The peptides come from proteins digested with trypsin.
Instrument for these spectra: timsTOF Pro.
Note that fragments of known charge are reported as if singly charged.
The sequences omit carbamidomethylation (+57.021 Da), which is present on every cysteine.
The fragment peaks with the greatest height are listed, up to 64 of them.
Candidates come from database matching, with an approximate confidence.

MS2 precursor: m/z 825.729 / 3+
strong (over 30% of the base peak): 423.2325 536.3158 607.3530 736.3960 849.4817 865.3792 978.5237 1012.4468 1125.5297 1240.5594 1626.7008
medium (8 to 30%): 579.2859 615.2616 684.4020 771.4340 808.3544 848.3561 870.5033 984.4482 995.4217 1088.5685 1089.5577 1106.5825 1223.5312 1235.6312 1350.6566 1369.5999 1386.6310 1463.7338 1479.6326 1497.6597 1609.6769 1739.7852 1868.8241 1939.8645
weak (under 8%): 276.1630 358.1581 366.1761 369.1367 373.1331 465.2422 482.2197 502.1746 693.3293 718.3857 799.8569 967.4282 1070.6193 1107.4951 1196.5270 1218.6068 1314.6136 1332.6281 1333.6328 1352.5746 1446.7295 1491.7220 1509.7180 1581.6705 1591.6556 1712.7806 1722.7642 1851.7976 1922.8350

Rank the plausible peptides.
LHDVNNDGFLDEQELEALFTR (99%)

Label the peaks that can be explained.
y2 276.1630; y3 423.2325; y4 536.3158; y5 607.3530; y6 736.3960; y7 849.4817; y8 978.5237; y9 1106.5825; y10 1235.6312; y11 1350.6566; y12 1463.7338; b3 366.1761; b4 465.2422; b5 579.2859; b6 693.3293; b7 808.3544; b8 865.3792; b9 1012.4468; b10 1125.5297; b11 1240.5594; b12 1369.5999; b13 1497.6597; b14 1626.7008; b15 1739.7852; b16 1868.8241; b17 1939.8645; y6-H2O 718.3857; y9-H2O 1088.5685; y9-NH3 1089.5577; y10-NH3 1218.6068; y11-H2O 1332.6281; y11-NH3 1333.6328; b8-NH3 848.3561; b9-NH3 995.4217; b11-NH3 1223.5312; b12-NH3 1352.5746; b14-NH3 1609.6769; b15-NH3 1722.7642; b16-NH3 1851.7976; b17-NH3 1922.8350; a9 984.4482; internal-LDE 358.1581; internal-DEQ 373.1331; internal-DEQE 502.1746

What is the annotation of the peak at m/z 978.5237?
At m/z 978.5237: y8, corresponding to the last 8 residues (ELEALFTR), charge 1+.

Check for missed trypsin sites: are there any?
No missed cleavages.